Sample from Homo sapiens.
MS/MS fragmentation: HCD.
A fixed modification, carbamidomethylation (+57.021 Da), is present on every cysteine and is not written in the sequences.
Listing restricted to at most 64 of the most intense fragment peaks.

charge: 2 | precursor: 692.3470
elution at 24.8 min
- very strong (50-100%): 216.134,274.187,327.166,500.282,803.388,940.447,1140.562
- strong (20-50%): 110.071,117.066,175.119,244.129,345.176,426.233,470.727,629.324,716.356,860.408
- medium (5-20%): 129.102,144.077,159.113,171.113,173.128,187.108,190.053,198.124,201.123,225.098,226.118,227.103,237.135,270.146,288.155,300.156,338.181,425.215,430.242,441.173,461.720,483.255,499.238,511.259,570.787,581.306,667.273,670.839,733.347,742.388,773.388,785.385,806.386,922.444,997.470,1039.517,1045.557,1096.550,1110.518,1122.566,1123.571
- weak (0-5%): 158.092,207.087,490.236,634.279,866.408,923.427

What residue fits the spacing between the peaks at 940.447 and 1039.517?
The peaks are 99.070 apart, matching valine (V) with residue mass 99.068.

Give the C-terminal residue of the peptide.
That is arginine (R).

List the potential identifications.
GSVTVHSSEPEVR (confidence 0.99)

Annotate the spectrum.
| m/z | ion |
|---|---|
| 175.119 | y(1) |
| 274.187 | y(2) |
| 500.282 | y(4) |
| 629.324 | y(5) |
| 716.356 | y(6) |
| 803.388 | y(7) |
| 940.447 | y(8) |
| 470.727 | y(8)²⁺ |
| 1039.517 | y(9) |
| 1140.562 | y(10) |
| 570.787 | y(10)²⁺ |
| 244.129 | b(3) |
| 345.176 | b(4) |
| 581.306 | b(6) |
| 158.092 | y(1)-NH3 |
| 483.255 | y(4)-NH3 |
| 785.385 | y(7)-H2O |
| 922.444 | y(8)-H2O |
| 923.427 | y(8)-NH3 |
| 461.720 | y(8)-H2O²⁺ |
| 511.259 | y(9)-H2O²⁺ |
| 226.118 | b(3)-H2O |
| 327.166 | b(4)-H2O |
| 426.233 | b(5)-H2O |
| 117.066 | a(2) |
| 216.134 | a(3) |
| 159.113 | int SV-CO |
| 173.128 | int VT-CO |
| 187.108 | int SV |
| 201.123 | int VT |
| 207.087 | int HS-H2O |
| 225.098 | int HS |
| 227.103 | int EP |
| 237.135 | int VH |
| 270.146 | int SVT-H2O |
| 288.155 | int SVT |
| 338.181 | int TVH |
| 425.215 | int TVHS |
| 441.173 | int HSSE |
| 110.071 | immonium H |